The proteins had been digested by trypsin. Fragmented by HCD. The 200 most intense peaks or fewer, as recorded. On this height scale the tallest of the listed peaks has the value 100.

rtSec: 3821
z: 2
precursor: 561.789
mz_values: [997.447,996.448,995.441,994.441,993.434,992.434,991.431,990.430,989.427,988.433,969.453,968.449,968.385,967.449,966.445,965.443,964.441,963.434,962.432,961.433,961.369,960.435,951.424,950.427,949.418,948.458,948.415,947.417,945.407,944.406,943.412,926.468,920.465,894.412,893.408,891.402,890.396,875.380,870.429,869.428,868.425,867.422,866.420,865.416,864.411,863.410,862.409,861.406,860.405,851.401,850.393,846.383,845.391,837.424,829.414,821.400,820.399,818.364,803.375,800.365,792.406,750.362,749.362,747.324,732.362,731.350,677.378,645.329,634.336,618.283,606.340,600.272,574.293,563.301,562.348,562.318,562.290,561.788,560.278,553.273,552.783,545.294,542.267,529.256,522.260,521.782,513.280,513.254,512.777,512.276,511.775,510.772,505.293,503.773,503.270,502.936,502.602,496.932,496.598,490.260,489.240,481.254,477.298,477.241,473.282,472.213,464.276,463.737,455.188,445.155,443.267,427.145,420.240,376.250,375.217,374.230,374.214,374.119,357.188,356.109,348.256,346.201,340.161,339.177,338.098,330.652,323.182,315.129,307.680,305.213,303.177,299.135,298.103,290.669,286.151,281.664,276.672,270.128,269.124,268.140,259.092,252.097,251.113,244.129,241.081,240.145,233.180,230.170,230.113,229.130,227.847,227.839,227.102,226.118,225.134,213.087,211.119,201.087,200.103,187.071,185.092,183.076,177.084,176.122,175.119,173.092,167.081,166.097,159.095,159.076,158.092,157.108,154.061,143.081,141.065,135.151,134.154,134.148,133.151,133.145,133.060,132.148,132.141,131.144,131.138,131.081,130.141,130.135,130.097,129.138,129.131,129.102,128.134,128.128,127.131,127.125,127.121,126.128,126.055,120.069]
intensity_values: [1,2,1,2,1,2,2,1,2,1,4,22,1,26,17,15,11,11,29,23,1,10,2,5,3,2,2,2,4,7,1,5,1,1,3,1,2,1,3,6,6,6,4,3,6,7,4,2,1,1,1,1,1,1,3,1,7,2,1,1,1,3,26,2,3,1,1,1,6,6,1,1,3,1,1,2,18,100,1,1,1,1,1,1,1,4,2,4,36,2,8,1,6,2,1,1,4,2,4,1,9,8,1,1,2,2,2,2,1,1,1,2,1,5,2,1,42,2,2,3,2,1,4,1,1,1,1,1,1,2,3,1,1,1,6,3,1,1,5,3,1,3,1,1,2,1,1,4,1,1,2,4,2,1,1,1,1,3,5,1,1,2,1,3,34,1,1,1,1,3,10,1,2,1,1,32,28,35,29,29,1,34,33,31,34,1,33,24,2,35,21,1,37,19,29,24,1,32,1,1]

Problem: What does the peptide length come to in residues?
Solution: Peptide length = 7 residues.

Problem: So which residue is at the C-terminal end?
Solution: Arginine (R).

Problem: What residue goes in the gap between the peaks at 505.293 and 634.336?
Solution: The gap amounts to 129.043; the matching residue is glutamate (E) at residue mass 129.043.

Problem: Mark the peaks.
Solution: 175.119 y1 +R, 303.177 y2 +Q, 374.214 y3 +A, 489.240 y4 +D, 618.283 y5 +E, 747.324 y6 +E, 376.250 b1 +[TMTpro]-A, 505.293 b2 +E, 634.336 b3 +E, 749.362 b4 +D, 820.399 b5 +A, 948.458 b6 +Q, 157.108 y1-H2O, 158.092 y1-NH3, 286.151 y2-NH3, 357.188 y3-NH3, 472.213 y4-NH3, 600.272 y5-H2O, 731.350 b4-H2O, 348.256 a1, 477.298 a2, 606.340 a3, 792.406 a5, 920.465 a6, 552.783 parent-H2O^2, 553.273 parent-NH3^2, 561.788 parent^2, 315.129 int DAQ, 356.109 int EED-H2O, 374.119 int EED, 445.155 int EEDA, 305.213 cleaved tag, 126.128 reporter, 127.121 reporter, 127.125 reporter, 127.131 reporter, 128.128 reporter, 128.134 reporter, 129.131 reporter, 129.138 reporter, 130.135 reporter, 130.141 reporter, 131.138 reporter, 131.144 reporter, 132.141 reporter, 132.148 reporter, 133.145 reporter, 133.151 reporter, 134.148 reporter, 134.154 reporter, 135.151 reporter, 159.095 y1-NH3+i, 176.122 y1+i, 375.217 y3+i, 562.290 parent^2+i, 750.362 b4+i, 821.400 b5+i

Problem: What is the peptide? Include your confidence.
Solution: [TMTpro]-AEEDAQR (confidence 99%)

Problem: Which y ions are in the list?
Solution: y1, y2, y3, y4, y5 and y6.